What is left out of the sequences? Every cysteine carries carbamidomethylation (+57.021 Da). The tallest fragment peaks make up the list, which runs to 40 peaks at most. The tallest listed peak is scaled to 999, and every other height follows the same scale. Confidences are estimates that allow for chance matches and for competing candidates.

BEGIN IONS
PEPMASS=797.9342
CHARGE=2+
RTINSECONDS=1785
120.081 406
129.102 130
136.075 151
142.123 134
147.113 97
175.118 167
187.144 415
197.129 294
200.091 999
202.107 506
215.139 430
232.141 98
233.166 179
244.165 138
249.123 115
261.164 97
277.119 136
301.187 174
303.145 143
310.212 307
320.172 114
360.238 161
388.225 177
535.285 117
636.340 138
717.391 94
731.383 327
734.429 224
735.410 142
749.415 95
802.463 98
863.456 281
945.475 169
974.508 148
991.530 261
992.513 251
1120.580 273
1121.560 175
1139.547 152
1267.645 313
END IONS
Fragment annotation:
| m/z | ion |
|---|---|
| 147.113 | y1 |
| 360.238 | y3 |
| 734.429 | y6 |
| 863.456 | y7 |
| 991.530 | y8 |
| 1120.580 | y9 |
| 1267.645 | y10 |
| 215.139 | b2 |
| 129.102 | y1-H2O |
| 717.391 | y6-NH3 |
| 974.508 | y8-NH3 |
| 197.129 | b2-H2O |
| 310.212 | b3-H2O |
| 187.144 | a2 |
| 249.123 | internal FE-CO |
| 277.119 | internal FE |
| 120.081 | Imm-F |
Proposed peptide: LTIFEQENFLGRK [high, 99%]
Modified residues: none
Chemical formula: C73H115N19O21
Error: +1.5 ppm
Matched intensity: 46%
Source protein: Beta-crystallin A4 (Cryba4, Q9JJV0)
Position in protein: 107-119
Taxon: Mus musculus
Residues whose order the peaks leave open: L1-T2, N8-L10, G11-R12

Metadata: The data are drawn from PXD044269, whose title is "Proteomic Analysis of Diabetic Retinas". Organism of origin: Mus musculus. The sample: strain: C57BL/6J; material: retina; extract: global proteome (no glycan enrichment). Enzyme used for proteolysis: trypsin. Data were collected with HCD fragmentation on LTQ Orbitrap Velos.